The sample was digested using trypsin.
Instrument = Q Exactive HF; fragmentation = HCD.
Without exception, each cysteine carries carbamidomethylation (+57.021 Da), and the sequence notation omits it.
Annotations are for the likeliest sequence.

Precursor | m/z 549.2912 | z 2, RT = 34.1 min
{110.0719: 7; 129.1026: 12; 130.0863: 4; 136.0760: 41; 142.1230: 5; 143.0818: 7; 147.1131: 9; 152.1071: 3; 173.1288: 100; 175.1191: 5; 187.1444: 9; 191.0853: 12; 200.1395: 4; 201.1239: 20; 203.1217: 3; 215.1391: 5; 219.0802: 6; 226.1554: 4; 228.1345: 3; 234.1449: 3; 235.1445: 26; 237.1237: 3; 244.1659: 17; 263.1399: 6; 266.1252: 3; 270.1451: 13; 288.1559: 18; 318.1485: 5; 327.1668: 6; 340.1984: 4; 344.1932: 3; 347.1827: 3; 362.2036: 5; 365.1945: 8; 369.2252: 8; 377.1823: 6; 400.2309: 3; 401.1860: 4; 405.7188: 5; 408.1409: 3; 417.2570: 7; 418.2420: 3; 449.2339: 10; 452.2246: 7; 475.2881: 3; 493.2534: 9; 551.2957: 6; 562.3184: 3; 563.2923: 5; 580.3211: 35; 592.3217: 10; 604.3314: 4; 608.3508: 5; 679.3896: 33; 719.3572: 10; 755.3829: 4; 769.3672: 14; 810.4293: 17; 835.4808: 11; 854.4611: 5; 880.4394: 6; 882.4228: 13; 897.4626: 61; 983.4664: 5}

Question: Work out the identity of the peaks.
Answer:
173.1288 a2
897.4626 y7
136.0760 Imm-Y
580.3211 y4
679.3896 y5
235.1445 internal VY-CO
201.1239 b2
288.1559 b3
810.4293 y6
270.1451 b3-H2O
129.1026 y1-H2O
191.0853 internal SM-CO
449.2339 y7^2+
147.1131 y1
417.2570 y3
377.1823 internal VYN
219.0802 internal SM
263.1399 internal VY
880.4394 y7-NH3
405.7188 y6^2+
318.1485 internal SMV
563.2923 y4-NH3
401.1860 b4-H2O
130.0863 y1-NH3
340.1984 y5^2+
400.2309 y3-NH3

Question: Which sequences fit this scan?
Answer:
* SLSMVYNRK - firm, 99%
Probable second peptide in the scan: LTYDEIQSK (2+), giving b2 215.1391, y2 234.1449, y3 362.2036, y4 475.2881, y5 604.3314, y6 719.3572, y7 882.4228, y8 983.4664